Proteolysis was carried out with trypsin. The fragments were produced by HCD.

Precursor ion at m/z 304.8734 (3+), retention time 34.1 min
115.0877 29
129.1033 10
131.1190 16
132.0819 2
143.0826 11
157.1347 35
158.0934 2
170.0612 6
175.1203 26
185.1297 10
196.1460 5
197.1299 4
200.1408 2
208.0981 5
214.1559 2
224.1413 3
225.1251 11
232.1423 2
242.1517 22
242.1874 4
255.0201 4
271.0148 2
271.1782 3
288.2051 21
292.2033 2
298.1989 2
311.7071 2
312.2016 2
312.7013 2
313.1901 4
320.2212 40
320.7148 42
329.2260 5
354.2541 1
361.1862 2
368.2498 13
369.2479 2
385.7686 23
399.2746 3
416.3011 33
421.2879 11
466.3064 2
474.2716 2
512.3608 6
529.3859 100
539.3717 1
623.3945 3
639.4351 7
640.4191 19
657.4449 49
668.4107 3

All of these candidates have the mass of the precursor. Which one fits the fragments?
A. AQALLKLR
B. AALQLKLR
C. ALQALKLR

B, i.e. AALQLKLR.

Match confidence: confident, 99%
Fragment assignments:
115.0877,a2
143.0826,b2
157.1347,int. AL-CO
158.0934,y1-NH3
175.1203,y1
185.1297,int. AL
200.1408,y3-NH3(2+)
214.1559,int. LQ-CO
242.1517,int. LQ
242.1874,int. LK
271.1782,y2-NH3
288.2051,y2
313.1901,int. ALQ
320.7148,y5-NH3(2+)
329.2260,y5(2+)
385.7686,y6(2+)
399.2746,y3-NH3
416.3011,y3
421.2879,y7(2+)
512.3608,y4-NH3
529.3859,y4
640.4191,y5-NH3
657.4449,y5